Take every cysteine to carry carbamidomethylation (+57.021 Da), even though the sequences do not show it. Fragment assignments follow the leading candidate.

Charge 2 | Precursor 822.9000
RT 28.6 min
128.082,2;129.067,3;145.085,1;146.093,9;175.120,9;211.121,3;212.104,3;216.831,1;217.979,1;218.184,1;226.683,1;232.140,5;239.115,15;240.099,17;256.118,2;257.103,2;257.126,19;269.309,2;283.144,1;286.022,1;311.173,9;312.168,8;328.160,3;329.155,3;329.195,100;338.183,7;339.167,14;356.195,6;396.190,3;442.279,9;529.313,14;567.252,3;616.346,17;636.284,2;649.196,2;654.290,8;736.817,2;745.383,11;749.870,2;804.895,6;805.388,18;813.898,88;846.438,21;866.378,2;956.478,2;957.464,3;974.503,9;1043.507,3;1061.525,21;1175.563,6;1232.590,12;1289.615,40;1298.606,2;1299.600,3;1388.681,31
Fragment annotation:
- y1, 175.120
- y2, 232.140
- y3, 329.195
- y4, 442.279
- y5, 529.313
- y6, 616.346
- y7, 745.383
- y8, 846.438
- y9, 974.503
- y10, 1061.525
- y11, 1175.563
- y12, 1232.590
- y13, 1289.615
- y14, 1388.681
- b2, 257.126
- b3, 356.195
- y3-NH3, 312.168
- y9-H2O, 956.478
- y9-NH3, 957.464
- y10-H2O, 1043.507
- y15-H2O(2+), 749.870
- b2-H2O, 239.115
- b2-NH3, 240.099
- b3-H2O, 338.183
- b3-NH3, 339.167
- b4-NH3, 396.190
- b6-NH3, 567.252
- b7-NH3, 654.290
- b13-H2O, 1298.606
- b13-NH3, 1299.600
- precursor-H2O(2+), 813.898
- VGGN internal, 328.160
What it could be:
* QQVGGNSQTESSLPGR | 90%
Modified residues: none
Theoretical neutral mass: 1643.7863 Da
Mass error: -0.5 ppm
Protein: C-Jun-amino-terminal kinase-interacting protein 3 (MAPK8IP3, Q9UPT6)
Location: 185-200
Residues the ladder does not order: none

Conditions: Sample species: Homo sapiens. Fragmentation used: HCD.